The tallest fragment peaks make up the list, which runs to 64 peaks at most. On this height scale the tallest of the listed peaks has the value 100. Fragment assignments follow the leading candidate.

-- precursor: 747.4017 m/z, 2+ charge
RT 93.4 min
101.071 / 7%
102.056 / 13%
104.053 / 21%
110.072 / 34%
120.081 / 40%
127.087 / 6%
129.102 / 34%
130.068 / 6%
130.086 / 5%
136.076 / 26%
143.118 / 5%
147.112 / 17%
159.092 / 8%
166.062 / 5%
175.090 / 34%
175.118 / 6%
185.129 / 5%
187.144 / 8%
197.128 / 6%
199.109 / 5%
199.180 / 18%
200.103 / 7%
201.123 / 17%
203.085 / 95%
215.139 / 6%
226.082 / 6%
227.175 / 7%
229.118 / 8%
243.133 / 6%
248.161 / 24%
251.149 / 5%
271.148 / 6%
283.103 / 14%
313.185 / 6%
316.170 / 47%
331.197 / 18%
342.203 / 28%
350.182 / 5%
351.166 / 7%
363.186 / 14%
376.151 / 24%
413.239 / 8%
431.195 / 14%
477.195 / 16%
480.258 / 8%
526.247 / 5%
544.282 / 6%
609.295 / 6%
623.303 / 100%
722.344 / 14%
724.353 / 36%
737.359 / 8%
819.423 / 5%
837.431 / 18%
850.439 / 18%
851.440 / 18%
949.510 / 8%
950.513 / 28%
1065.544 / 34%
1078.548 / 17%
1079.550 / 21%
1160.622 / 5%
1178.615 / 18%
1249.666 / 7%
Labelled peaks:
  623.303 y5
  203.085 b2
  316.170 b3
  724.353 y6
  129.102 y1-H2O
  175.090 a2
  1065.544 y9
  950.513 y8
  342.203 int IID
  136.076 imm. Y
  376.151 int PYD
  248.161 y2
  104.053 imm. M
  1178.615 y10
  199.180 int II-CO
  837.431 y7
  147.112 y1
  201.123 int ID-CO
  477.195 int TPYD
  363.186 y3
  229.118 int ID
  413.239 int AIID
  187.144 int LT-CO
  227.175 int II
  215.139 int LT
  544.282 b5
  197.128 int LT-H2O
  819.423 y7-H2O
  130.086 y1-NH3
  526.247 y4
  199.109 int TP
  185.129 int AI
  1160.622 y10-H2O
Peptide call: MAIIDILTPYDTK
Confidence: 0.99
Could also be: -
Precursor mass error: +2.8 ppm; Backbone bonds with an ion: 11 of 12; Protein match: Phosphatidylinositol 5-phosphate 4-kinase type-2 beta (PIP4K2B, P78356); Position in protein: 365-377; Residues the ladder does not order: M1-A2
Apparently also in the isolation window: ENGLEVLQEAFSR (2+, m/z 746.38): y1 175.118, y4 480.258, y5 609.295, y6 737.359, y7 850.439, y8 949.510, y9 1078.548

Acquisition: Organism of origin: Homo sapiens. Ions fragmented via HCD.